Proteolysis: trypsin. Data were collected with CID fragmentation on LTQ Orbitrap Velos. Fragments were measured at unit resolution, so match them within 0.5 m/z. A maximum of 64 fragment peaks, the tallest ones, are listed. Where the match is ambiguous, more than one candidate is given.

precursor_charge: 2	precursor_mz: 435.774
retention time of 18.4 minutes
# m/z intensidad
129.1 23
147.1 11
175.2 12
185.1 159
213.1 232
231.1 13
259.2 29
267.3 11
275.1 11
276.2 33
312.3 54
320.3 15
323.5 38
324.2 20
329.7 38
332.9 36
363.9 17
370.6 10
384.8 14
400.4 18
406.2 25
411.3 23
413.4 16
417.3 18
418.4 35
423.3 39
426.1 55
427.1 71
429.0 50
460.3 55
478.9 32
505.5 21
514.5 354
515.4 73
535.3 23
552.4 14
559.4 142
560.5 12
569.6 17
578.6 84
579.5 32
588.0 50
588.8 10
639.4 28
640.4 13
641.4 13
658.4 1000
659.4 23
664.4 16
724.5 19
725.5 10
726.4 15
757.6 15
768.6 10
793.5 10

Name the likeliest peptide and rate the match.
#1 LVVVNAQK [99%]

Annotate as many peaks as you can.
129.1 -> y(1)-H2O+, 185.1 -> a(2)+, 213.1 -> b(2)+, 312.3 -> b(3)+, 411.3 -> b(4)+, 460.3 -> y(4)+, 559.4 -> y(5)+, 560.5 -> y(5)+ iso1, 578.6 -> b(6)-H2O+, 658.4 -> y(6)+, 659.4 -> y(6)+ iso1

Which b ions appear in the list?
b2, b3 and b4.

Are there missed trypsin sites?
It has none.

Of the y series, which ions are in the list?
y4, y5 and y6.

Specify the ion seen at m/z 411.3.
What appears at m/z 411.3 is b(4)+, namely the first 4 residues (LVVV), charge 1+.